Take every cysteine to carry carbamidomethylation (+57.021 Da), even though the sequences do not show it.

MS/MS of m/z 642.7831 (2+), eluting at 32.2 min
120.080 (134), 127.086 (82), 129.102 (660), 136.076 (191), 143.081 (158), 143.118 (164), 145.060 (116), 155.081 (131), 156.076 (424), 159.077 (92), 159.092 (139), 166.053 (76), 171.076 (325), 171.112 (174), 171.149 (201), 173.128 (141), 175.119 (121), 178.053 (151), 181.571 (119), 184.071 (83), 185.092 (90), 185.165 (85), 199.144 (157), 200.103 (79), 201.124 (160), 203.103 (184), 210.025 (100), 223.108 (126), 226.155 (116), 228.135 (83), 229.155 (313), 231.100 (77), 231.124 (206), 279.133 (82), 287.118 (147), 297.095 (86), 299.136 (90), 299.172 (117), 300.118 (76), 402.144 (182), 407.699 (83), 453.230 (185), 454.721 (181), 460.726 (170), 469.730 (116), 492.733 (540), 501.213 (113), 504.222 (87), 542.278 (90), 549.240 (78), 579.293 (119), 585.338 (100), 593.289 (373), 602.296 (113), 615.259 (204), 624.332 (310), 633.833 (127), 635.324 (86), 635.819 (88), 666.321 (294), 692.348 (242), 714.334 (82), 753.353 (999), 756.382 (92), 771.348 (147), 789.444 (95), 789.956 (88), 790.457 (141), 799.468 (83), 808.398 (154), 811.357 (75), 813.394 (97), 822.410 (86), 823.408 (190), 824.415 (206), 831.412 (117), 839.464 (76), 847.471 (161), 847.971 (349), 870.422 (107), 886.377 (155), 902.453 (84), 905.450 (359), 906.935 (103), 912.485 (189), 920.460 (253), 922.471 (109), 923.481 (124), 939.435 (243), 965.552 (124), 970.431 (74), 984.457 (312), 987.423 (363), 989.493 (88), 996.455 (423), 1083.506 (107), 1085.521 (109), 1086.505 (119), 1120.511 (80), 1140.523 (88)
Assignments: y2 +PY at 279.133, y5 +SRG at 579.293, y6 +S at 666.321, y7 +S at 753.353, y8 +W at 939.435, y9 +G at 996.455, y10 +S at 1083.506, y11 +G at 1140.523, b2 +GS at 145.060, b3-H2O at 184.071, Y immonium at 136.076, W immonium at 159.092
Possible sequences:
- GSGSGWSSSRGPY (confident)
Explained intensity: 17%
Bond coverage: 8 of 12
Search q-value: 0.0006
Observed mass: 1283.552 Da
Order not shown by the fragments: G1-S2, S9-G11, P12-Y13

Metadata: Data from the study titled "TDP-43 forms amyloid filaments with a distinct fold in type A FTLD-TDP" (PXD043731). Species sampled: Homo sapiens. The protein sample was treated with chymotrypsin for digestion. Acquired on Orbitrap Eclipse with HCD.